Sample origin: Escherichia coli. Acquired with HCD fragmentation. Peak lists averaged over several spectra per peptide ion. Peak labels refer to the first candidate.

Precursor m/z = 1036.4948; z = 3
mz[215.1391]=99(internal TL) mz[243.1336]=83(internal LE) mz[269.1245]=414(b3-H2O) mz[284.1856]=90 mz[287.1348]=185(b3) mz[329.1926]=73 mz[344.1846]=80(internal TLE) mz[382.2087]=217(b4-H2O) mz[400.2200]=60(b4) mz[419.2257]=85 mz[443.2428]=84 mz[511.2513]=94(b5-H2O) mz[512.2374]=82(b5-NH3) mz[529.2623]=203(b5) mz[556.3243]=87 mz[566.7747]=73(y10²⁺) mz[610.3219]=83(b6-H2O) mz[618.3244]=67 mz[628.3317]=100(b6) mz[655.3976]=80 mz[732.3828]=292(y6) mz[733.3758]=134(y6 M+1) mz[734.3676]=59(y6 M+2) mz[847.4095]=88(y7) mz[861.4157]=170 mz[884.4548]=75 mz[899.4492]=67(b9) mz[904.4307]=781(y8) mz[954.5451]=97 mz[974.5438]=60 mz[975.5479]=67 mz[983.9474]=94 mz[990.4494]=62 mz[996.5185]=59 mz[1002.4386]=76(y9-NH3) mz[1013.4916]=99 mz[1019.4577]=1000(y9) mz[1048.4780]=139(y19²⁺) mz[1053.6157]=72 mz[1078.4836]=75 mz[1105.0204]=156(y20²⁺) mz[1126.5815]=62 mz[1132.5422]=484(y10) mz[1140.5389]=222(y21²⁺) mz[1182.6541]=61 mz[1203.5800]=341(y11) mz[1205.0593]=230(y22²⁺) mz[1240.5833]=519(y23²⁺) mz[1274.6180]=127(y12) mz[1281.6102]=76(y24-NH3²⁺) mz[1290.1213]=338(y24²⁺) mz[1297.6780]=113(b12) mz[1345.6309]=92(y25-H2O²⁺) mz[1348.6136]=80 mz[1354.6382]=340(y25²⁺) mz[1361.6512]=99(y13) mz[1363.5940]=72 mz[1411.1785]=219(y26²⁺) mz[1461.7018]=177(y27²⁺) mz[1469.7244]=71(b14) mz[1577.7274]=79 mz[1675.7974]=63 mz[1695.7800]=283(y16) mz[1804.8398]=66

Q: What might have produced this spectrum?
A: NATLEVAEALERN(+0.98)GYNSAALN(+0.98)GDMNQALR
Reliability: 95%

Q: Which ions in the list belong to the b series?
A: b3, b4, b5, b6, b9, b12 and b14.